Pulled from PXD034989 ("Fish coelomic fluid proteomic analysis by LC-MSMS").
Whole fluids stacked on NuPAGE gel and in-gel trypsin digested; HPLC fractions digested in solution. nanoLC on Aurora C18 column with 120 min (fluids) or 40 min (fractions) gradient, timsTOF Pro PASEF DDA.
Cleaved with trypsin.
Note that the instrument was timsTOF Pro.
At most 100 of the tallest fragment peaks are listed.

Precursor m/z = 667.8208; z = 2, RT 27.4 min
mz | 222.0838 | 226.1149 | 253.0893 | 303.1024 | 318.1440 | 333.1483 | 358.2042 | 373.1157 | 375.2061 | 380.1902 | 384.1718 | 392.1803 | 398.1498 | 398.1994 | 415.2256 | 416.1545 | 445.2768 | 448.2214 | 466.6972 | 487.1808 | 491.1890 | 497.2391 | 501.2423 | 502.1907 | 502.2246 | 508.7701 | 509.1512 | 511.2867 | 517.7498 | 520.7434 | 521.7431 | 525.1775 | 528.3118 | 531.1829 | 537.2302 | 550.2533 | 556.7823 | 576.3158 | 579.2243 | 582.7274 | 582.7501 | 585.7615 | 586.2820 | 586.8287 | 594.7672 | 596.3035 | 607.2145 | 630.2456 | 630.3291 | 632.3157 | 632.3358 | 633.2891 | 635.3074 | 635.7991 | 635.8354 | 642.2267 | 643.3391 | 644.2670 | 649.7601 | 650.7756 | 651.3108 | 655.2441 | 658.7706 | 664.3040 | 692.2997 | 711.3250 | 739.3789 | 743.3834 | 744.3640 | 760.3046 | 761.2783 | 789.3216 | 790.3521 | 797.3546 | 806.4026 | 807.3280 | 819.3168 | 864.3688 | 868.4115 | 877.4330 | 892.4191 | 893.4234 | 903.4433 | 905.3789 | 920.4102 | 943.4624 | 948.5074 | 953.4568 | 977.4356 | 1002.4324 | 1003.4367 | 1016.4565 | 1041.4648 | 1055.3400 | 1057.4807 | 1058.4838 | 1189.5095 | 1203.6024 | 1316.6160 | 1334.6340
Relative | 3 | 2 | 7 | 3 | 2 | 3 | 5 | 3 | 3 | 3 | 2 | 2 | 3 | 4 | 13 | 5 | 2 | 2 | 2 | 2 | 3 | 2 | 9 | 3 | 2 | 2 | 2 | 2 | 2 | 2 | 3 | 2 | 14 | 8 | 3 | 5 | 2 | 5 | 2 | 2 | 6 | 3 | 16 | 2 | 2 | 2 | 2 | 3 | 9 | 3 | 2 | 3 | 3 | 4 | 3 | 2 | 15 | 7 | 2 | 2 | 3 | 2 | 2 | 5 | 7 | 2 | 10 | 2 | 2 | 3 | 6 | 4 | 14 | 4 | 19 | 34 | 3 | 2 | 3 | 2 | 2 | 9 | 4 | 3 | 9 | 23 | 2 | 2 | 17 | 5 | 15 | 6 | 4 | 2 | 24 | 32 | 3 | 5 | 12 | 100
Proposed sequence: YIDHYDIGPNK (prob. 99%)
Formula: C61H87N15O19 | Bond coverage: 9 of 10 | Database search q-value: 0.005 | Protein match: Complement C4 (LOC106612870, A0A1S3T028) | Location: 1485-1495
Peak assignments:
mz,ion
358.2042,y3+
392.1803,b3+
398.1994,y4-NH3+
415.2256,y4+
416.1545,int. DHY
511.2867,y5-NH3+
520.7434,y9-H2O++
528.3118,y5+
531.1829,int. DHYD
585.7615,b10-H2O++
586.2820,y10++
594.7672,b10++
643.3391,y6+
664.3040,a5+
692.2997,b5+
789.3216,b6-H2O+
806.4026,y7+
807.3280,b6+
892.4191,a7+
920.4102,b7+
943.4624,y8+
977.4356,b8+
1041.4648,y9-NH3+
1058.4838,y9+
1334.6340,parent+